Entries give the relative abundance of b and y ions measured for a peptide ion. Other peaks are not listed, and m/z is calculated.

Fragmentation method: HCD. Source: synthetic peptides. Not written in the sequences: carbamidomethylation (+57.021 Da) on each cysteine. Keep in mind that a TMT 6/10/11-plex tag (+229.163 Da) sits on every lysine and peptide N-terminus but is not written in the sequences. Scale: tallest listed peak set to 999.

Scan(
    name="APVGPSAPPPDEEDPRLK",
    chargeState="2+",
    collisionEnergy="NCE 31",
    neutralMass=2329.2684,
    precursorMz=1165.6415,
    masses=[301.207,376.276,497.328,554.350,738.435,742.514,761.409,809.472,906.525,917.481,921.465,1015.541,1115.626,1215.657,1424.758,1521.811,1588.769,1776.933],
    heights=[100,10,40,60,40,999,40,240,20,20,10,120,50,50,20,100,230,10],
    label=["b(1)","y(1)","b(3)","b(4)","b(6)","y(4)","y(11)²⁺","b(7)","b(8)","y(15)²⁺","b(16)²⁺","y(17)²⁺","y(7)","b(11)","y(10)","y(11)","b(14)","y(14)"]
)

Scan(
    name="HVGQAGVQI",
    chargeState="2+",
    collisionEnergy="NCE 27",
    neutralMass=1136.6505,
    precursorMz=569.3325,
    masses=[132.102,260.160,326.192,359.229,361.711,367.229,390.222,416.250,439.756,466.298,487.287,503.785,523.319,651.378,722.415,779.436,878.505,1006.563],
    heights=[20,390,80,30,130,50,989,20,609,90,30,999,40,150,170,250,789,30],
    label=["y(1)","y(2)","b(4)²⁺","y(3)","b(5)²⁺","b(1)","b(6)²⁺","y(4)","b(7)²⁺","b(2)","y(5)","b(8)²⁺","b(3)","b(4)","b(5)","b(6)","b(7)","b(8)"]
)

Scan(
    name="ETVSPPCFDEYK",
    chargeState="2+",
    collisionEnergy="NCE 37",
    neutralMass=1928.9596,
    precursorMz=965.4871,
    masses=[359.213,376.276,460.260,539.339,559.329,594.284,642.810,646.361,668.382,743.414,783.409,840.466,930.477,1000.497,1090.508,1147.566,1187.560,1262.592,1284.613,1371.645,1391.635,1470.714,1554.698,1571.761],
    heights=[639,519,969,480,789,90,390,999,619,60,210,10,200,40,160,30,490,110,849,280,50,40,30,60],
    label=["b(1)","y(1)","b(2)","y(2)","b(3)","y(7)²⁺","y(8)²⁺","b(4)","y(3)","b(5)","y(4)","b(6)","y(5)","b(7)","y(6)","b(8)","y(7)","b(9)","y(8)","y(9)","b(10)","y(10)","b(11)","y(11)"]
)

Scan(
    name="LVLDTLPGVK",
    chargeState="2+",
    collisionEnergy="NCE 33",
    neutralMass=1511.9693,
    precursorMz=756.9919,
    masses=[343.254,376.276,442.323,532.366,555.407,629.418,670.434,742.502,771.481,843.550,884.565,958.577,1071.661,1170.729],
    heights=[280,240,320,30,170,999,390,110,220,280,480,190,200,160],
    label=["b(1)","y(1)","b(2)","y(3)","b(3)","y(4)","b(4)","y(5)","b(5)","y(6)","b(6)","y(7)","y(8)","y(9)"]
)

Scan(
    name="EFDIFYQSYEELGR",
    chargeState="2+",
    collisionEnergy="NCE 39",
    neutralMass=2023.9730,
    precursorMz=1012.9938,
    masses=[175.119,232.140,345.224,359.213,474.267,506.281,603.310,621.308,734.392,766.373,853.405,881.461,981.464,1044.524,1144.527,1172.583,1259.615,1291.595,1404.679,1519.706,1666.775,1850.869],
    heights=[180,80,230,380,150,110,40,999,310,50,100,330,60,100,90,70,30,80,130,20,20,10],
    label=["y(1)","y(2)","y(3)","b(1)","y(4)","b(2)","y(5)","b(3)","b(4)","y(6)","y(7)","b(5)","y(8)","b(6)","y(9)","b(7)","b(8)","y(10)","y(11)","y(12)","y(13)","b(13)"]
)